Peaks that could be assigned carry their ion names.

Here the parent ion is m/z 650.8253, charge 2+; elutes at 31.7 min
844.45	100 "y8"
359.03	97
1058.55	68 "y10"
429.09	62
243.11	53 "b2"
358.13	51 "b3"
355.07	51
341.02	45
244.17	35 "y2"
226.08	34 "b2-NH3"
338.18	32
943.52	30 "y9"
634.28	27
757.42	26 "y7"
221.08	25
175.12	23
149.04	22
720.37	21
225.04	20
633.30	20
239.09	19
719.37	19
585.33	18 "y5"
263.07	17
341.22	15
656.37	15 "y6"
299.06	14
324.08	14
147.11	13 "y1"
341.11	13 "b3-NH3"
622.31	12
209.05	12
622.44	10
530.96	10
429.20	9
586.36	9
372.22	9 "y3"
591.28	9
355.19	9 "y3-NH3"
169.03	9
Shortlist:
- NQDVSTANVQPK, probability 99%
Calculated monoisotopic mass: 1299.6419 Da; Cleavages seen: 9 of 11; Order not shown by the fragments: N1-Q2, N8-V9

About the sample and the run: The sample was prepared from Cricetulus griseus. Recorded for this sample: strain: CHO-K1 (monoclonal antibody producing); material: cells; medium: SFM-II; treatment: temperature shift to 31 °C. Enzyme used for proteolysis: trypsin. The fragmentation method was HCD, and the measurements were made on Orbitrap Eclipse.